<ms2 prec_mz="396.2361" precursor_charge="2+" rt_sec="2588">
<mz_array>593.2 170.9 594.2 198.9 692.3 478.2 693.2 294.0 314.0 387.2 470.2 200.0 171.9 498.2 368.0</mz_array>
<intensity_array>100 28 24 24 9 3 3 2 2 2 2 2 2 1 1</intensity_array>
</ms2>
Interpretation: VVDALFK 99%
Calculated monoisotopic mass: 790.4589 Da
Precursor mass error: -1.6 ppm
Intensity explained: 96%
Bond coverage: 4 of 6
Neutral mass: 790.458 Da
Stretches of unproven order: A4-L5, F6-K7
Peak identities: 170.9 (a2+), 198.9 (b2+), 294.0 (y2+), 314.0 (b3+), 478.2 (y4+), 498.2 (b5+), 593.2 (y5+), 594.2 (y5+ 13C), 692.3 (y6+), 693.2 (y6+ 13C)

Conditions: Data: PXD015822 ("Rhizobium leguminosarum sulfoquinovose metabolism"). Species of origin: Rhizobium cf. leguminosarum. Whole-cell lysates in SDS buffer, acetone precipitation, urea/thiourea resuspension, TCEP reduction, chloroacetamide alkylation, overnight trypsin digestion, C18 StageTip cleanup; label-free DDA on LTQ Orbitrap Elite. Experimental condition: material: whole cell lysate; treatment: sulfoquinovose. The sample was digested using trypsin. MS/MS on LTQ Orbitrap Elite, fragmentation by CID. Fragments were measured at unit resolution, so match them within 0.5 m/z.